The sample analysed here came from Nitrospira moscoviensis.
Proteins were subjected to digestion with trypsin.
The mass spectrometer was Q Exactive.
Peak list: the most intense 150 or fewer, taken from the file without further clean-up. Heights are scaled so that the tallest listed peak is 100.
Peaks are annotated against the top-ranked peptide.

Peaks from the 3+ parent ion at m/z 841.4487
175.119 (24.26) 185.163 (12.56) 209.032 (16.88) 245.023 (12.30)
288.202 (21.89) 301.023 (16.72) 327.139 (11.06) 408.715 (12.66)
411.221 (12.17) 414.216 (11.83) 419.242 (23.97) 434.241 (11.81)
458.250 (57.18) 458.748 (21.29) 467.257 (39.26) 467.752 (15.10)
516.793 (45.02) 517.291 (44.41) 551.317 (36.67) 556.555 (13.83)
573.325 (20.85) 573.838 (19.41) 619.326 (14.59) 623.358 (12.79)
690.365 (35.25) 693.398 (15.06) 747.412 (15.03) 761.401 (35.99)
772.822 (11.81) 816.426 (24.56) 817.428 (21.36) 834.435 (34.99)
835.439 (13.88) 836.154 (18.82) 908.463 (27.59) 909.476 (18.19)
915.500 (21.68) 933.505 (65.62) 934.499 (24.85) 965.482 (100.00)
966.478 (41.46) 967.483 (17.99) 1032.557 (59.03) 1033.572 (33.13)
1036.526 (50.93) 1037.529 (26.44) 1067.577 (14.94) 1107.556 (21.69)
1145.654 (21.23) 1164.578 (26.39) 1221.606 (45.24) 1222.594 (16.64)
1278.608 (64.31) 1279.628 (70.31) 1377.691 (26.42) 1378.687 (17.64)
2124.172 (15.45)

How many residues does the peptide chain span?
It contains 27 residues.

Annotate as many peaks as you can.
| m/z | ion |
|---|---|
| 175.119 | y1 +R |
| 288.202 | y2 +L |
| 419.242 | y3 +M |
| 619.326 | y5 +AE |
| 690.365 | y6 +A |
| 761.401 | y7 +A |
| 908.463 | y8 +F |
| 965.482 | y9 +G |
| 1036.526 | y10 +A |
| 1107.556 | y11 +A |
| 1164.578 | y12 +G |
| 1221.606 | y13 +G |
| 1278.608 | y14 +G |
| 1377.691 | y15 +V |
| 411.221 | b4 |
| 747.412 | b8 |
| 834.435 | b9 +S |
| 933.505 | b10 +V |
| 1032.557 | b11 +V |
| 1145.654 | b12 +I |
| 816.426 | b9-H2O |
| 915.500 | b10-H2O |
| 551.317 | int(PPASVV) |
| 817.428 | b9-H2O isotope |
| 835.439 | b9 isotope |
| 966.478 | y9 isotope |
| 967.483 | y9 2nd isotope |
| 1037.529 | y10 isotope |
| 1378.687 | y15 isotope |

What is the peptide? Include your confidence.
APLEAPPASVVIVGGGAAGFAAAEMLR (prob. 99%)

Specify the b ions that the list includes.
b4, b8, b9, b10, b11 and b12.

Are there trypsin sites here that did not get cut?
None were missed.